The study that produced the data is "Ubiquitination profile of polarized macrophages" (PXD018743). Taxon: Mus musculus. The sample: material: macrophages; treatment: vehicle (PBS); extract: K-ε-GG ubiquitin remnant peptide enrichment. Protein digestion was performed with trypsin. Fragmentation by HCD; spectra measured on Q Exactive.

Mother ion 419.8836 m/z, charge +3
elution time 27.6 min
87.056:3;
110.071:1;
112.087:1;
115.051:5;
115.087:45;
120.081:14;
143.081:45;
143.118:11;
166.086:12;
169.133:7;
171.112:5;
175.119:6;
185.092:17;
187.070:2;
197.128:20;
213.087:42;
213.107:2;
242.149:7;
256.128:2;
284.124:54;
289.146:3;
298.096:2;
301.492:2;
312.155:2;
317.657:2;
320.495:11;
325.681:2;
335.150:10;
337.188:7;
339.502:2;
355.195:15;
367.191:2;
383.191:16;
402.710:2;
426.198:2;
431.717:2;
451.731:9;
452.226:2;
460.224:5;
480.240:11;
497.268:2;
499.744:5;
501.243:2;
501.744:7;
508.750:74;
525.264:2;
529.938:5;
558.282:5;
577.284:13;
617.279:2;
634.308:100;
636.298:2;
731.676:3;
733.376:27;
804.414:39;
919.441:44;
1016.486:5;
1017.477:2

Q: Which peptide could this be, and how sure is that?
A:
- AAVPDAVGK[+114.0429]C[+57.0215]R | 99%

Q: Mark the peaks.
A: 175.12 y1+, 335.15 y2+, 577.28 y3+, 289.15 y3++, 634.31 y4+, 317.66 y4++, 733.38 y5+, 367.19 y5++, 804.41 y6+, 402.71 y6++, 919.44 y7+, 460.22 y7++, 1016.49 y8+, 508.75 y8++, 339.50 y8+++, 558.28 y9++, 143.08 b2+, 242.15 b3+, 525.26 b6+, 617.28 y4-NH3+, 499.74 y8-H2O++, 115.09 a2+, 497.27 a6+, 143.12 int(AV-CO), 169.13 int(VP-CO), 171.11 int(AV), 185.09 int(PD-CO), 187.07 int(DA), 197.13 int(VP), 213.09 int(PD), 284.12 int(PDA), 312.16 int(VPD), 383.19 int(AVPD), 112.09 R-NH3 immonium